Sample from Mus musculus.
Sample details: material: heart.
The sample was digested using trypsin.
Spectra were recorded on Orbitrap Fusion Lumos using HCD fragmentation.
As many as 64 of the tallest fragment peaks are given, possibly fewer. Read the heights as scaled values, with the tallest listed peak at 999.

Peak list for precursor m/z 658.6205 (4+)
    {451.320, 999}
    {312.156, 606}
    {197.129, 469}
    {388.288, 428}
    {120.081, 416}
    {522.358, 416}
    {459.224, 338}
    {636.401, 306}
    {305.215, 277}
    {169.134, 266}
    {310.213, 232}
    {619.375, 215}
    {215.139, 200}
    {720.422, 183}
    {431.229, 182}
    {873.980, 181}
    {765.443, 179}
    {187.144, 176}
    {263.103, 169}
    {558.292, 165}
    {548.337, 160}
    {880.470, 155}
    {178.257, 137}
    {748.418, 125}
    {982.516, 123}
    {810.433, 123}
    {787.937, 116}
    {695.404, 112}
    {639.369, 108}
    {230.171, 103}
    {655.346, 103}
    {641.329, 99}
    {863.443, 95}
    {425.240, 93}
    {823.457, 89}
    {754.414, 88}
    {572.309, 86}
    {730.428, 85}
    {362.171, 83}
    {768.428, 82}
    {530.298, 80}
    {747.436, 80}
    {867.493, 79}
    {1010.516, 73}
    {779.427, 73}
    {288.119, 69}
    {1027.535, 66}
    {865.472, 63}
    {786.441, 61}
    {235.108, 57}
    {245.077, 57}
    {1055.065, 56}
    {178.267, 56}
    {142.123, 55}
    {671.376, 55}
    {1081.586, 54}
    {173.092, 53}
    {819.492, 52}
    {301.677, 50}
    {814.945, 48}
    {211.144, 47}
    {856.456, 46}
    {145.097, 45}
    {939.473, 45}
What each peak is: y1 +K[TMTpro] 451.320 | y2 +A 522.358 | y3 +N 636.401 | y4 +E 765.443 | y5 +D 880.470 | y6 +F 1027.535 | y7^2 +K[TMTpro] 730.428 | y8^2 +D 787.937 | y9^2 +A 823.457 | y10^2 +T 873.980 | b2 +IT 215.139 | b6 639.369 | b7 +F 786.441 | y3-NH3 619.375 | y4-H2O 747.436 | y4-NH3 748.418 | y5-NH3 863.443 | y6-NH3 1010.516 | y8-NH3^2 779.427 | y9-NH3^2 814.945 | y10-NH3^2 865.472 | b2-H2O 197.129 | b3-H2O 310.213 | b7-H2O 768.428 | b8-H2O 867.493 | a2 187.144 | int(TA-CO) 145.097 | int(TA) 173.092 | int(LP) 211.144 | int(DF-CO) 235.108 | int(DE) 245.077 | int(DF) 263.103 | int(TAD) 288.119 | int(PVD) 312.156 | int(VDF) 362.171 | int(LPVD) 425.240 | int(PVDF) 459.224 | int(DK[TMTpro]) 548.337 | int(PVDFV) 558.292 | int(DK[TMTpro]F) 695.404 | int(TADK[TMTpro]) 720.422 | int(DK[TMTpro]FD) 810.433 | imm. F 120.081 | whole tag 305.215
Interpretation: ITLPVDFVTADK[TMTpro]FDENAK[TMTpro]
Chance of being right: 99%
Mass error: +2.9 ppm; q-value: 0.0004; Taxon: Mus musculus; Precursor neutral mass: 2630.453 Da